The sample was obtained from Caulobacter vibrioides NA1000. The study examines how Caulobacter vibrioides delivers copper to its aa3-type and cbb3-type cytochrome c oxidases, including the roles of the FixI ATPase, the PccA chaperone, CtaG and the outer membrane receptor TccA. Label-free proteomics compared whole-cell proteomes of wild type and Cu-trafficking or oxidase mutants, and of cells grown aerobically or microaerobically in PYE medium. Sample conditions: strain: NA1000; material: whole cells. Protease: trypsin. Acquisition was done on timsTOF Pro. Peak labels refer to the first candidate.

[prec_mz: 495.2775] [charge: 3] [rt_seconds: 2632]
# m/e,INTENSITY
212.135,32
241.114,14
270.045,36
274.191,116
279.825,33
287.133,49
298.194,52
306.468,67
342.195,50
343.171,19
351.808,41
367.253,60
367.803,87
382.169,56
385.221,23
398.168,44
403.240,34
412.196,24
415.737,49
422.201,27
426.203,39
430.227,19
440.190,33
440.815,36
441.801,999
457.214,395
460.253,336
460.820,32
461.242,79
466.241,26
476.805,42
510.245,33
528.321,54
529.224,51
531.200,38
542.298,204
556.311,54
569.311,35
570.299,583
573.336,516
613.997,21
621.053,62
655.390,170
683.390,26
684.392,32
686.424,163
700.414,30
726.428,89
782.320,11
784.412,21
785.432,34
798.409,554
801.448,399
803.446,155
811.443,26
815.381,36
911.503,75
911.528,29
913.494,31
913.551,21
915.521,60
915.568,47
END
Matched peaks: y2 = 274.19, b6++ = 342.20, b3 = 343.17, y3-H2O = 385.22, b4-NH3 = 440.19, b4 = 457.21, y4 = 460.25, y5-NH3 = 556.31, b5 = 570.30, y5 = 573.34, a6 = 655.39, b6 = 683.39, y6 = 686.42, y7-NH3 = 784.41, b7 = 798.41, y7 = 801.45, b8 = 911.50
Leading candidate: RADNILDILGEVR, confident
Modifications: none; Elemental formula: C63H110N20O21; Mass error: -3.2 ppm; Explained intensity: 53%; Backbone bonds with an ion: 8 of 12; From protein: Flagellar assembly protein FliX (fliX, O32348); Organism: Caulobacter vibrioides; Neutral mass: 1482.811 Da; Residues the ladder does not order: R1-D3, G10-E11, V12-R13